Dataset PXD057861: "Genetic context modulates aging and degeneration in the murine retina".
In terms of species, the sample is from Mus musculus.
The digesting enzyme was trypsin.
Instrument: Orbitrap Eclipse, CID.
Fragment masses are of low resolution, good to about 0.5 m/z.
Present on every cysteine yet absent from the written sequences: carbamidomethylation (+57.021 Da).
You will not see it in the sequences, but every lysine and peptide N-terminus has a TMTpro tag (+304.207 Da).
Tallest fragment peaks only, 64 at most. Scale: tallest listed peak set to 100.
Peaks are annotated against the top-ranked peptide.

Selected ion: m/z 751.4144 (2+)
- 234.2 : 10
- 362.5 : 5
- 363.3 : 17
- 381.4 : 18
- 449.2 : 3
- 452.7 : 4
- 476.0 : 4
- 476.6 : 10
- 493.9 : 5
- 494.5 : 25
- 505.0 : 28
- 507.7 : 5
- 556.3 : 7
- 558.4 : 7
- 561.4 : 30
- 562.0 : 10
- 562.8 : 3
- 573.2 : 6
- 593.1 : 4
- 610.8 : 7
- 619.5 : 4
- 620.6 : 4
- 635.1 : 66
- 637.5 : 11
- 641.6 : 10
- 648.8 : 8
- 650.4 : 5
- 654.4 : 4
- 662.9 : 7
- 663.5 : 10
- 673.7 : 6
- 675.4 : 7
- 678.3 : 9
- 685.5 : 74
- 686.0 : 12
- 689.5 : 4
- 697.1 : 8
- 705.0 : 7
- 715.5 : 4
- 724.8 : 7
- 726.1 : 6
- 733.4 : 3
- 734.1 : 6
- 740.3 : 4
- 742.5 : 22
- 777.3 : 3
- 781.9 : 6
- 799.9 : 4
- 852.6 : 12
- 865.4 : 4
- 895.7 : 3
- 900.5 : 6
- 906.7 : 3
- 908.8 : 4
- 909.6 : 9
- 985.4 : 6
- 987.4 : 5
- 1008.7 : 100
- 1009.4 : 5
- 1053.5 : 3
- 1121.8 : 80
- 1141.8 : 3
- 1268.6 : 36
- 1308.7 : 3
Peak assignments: y2 (234.2), y3-18 (363.3), y3 (381.4), y4 (494.5), b3-17 (637.5), y6 (650.4), b3 (654.4), precursor-18(2+) (742.5), b5 (852.6), b6 (909.6), b7 (1008.7), b8 (1121.8)
Possible identities:
* FSDVVGVIFTN (confident, 99%)
Modified residues: only the fixed ones | Chemical formula: C64[13C]7H109N13[15N]2O20 | Theoretical neutral mass: 1500.8149 Da